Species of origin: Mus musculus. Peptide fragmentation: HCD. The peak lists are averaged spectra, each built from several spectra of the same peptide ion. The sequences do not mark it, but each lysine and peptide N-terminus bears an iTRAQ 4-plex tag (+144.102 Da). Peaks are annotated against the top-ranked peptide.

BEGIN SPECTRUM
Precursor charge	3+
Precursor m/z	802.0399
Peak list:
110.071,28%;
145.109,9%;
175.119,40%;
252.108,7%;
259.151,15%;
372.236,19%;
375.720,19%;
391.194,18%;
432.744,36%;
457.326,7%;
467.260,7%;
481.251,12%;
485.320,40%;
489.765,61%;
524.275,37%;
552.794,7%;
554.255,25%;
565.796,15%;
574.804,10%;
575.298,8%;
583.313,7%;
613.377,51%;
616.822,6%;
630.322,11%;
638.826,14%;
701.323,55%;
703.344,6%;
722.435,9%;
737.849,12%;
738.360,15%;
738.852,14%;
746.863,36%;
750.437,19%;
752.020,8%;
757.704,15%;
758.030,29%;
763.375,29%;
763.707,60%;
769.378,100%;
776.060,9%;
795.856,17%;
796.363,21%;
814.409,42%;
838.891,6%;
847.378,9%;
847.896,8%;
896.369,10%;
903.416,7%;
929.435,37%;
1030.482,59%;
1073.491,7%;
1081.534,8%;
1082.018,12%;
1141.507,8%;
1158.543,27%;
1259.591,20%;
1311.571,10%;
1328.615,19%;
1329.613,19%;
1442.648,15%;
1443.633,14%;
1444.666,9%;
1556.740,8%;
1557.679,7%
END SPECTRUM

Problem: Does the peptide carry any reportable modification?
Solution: Yes, specifically phosphorylation on S8.

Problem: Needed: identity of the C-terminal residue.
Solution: Arginine, symbol R.

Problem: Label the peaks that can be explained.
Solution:
mz,ion
769.378,precursor-98^3
489.765,b7^2
1030.482,y8
701.323,y5
613.377,b4
814.409,y6
485.320,b3
175.119,y1
524.275,b8-98^2
929.435,y7
432.744,b6^2
746.863,b12-98^2
110.071,imm H
1158.543,y9
554.255,y4
796.363,precursor-17^3
1259.591,y10
1329.613,y11-98+i
375.720,b5^2
1328.615,y11-98
750.437,b5
372.236,b2
391.194,y3
795.856,b12^2
259.151,b1
1442.648,y12-98
638.826,b10-98^2
1443.633,y12-98+i
481.251,b7-17^2
896.369,y14^2
574.804,b9-98^2
847.378,y14-98^2
722.435,a5
145.109,intact tag
1141.507,y9-17
575.298,b9-98^2+i
457.326,a3
252.108,int(HN)
1073.491,y17^2

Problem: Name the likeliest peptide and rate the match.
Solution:
1. NLLQHNNS(ph)TQTDIFYTDR: very high, 98%

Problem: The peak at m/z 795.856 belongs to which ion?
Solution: The ion at m/z 795.856 is b12^2, corresponding to the first 12 residues (NLLQHNNSTQTD), charge 2+.

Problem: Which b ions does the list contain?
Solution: b1, b2, b3, b4, b5, b6, b7 and b12.

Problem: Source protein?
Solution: Disks large homolog 5 (Dlg5, E9Q9R9), residues 834 to 851.